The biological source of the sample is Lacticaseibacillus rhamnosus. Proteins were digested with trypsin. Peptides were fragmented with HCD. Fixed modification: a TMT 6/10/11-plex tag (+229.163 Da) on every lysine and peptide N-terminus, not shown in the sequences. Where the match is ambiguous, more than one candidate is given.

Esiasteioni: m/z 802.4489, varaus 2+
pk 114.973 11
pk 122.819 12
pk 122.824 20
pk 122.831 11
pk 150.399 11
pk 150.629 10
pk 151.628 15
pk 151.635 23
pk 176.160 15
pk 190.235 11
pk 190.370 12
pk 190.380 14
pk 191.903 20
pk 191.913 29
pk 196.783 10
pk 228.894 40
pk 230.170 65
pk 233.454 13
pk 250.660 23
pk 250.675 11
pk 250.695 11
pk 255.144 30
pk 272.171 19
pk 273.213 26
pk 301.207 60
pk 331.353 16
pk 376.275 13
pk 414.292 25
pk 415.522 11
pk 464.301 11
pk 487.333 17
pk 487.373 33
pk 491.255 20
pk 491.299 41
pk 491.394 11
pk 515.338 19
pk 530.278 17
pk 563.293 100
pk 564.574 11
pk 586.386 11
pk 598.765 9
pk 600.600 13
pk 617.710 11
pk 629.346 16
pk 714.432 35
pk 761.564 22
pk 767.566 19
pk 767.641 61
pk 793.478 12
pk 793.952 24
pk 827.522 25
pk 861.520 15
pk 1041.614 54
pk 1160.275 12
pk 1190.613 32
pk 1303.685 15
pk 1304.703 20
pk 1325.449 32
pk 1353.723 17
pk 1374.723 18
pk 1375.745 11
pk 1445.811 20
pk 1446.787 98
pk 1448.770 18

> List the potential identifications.
- AITQAIVDQYPR: 90%

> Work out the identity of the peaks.
* 230.170 = whole tag
* 255.144 = y2-NH3
* 272.171 = y2
* 273.213 = a1
* 301.207 = b1
* 414.292 = b2
* 515.338 = b3
* 563.293 = y4
* 714.432 = b5
* 827.522 = b6
* 1041.614 = b8
* 1190.613 = y10

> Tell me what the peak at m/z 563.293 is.
m/z 563.293 is assigned as y4, that is, the last 4 residues (QYPR), charge 1+.